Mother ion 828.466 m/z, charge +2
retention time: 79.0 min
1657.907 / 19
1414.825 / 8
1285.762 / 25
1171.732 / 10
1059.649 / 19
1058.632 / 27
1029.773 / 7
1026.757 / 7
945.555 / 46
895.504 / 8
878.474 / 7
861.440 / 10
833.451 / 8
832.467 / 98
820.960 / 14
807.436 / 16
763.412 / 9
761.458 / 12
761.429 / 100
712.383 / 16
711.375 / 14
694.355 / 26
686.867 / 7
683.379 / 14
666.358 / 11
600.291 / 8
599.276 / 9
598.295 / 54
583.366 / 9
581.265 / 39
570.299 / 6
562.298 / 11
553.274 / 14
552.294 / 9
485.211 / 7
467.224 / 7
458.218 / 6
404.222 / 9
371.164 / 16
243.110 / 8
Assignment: NQQNLLLAPLFAASR (confidence 0.99)
Theoretical neutral mass: 1654.9155 Da
Explained intensity: 71%
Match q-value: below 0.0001
Protein match: Acetyl-CoA C-acetyltransferase (SAMN05444388_104264, A0A1M5MQS3)
Organism: Flavobacterium johnsoniae
Order not shown by the fragments: N1-Q2, P9-F11, A12-R15
Assignments: 243.110 b2+ | 371.164 b3+ | 404.222 y4+ | 485.211 b4+ | 570.299 a5+ | 581.265 b5-NH3+ | 598.295 b5+ | 683.379 a6+ | 694.355 b6-NH3+ | 711.375 b6+ | 761.429 y7+ | 807.436 b7-NH3+ | 832.467 y8+ | 878.474 b8-NH3+ | 895.504 b8+ | 945.555 y9+ | 1058.632 y10+ | 1171.732 y11+ | 1285.762 y12+

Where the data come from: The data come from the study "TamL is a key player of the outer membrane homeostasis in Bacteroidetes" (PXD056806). Sample origin: Flavobacterium johnsoniae. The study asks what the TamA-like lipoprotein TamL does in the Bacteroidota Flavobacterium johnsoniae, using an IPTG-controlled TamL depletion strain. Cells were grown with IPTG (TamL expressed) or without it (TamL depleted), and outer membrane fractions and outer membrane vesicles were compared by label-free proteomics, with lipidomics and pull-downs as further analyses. Sample details: medium: CYE medium. Peptides were generated by digestion with trypsin. Acquisition instrument: timsTOF Pro.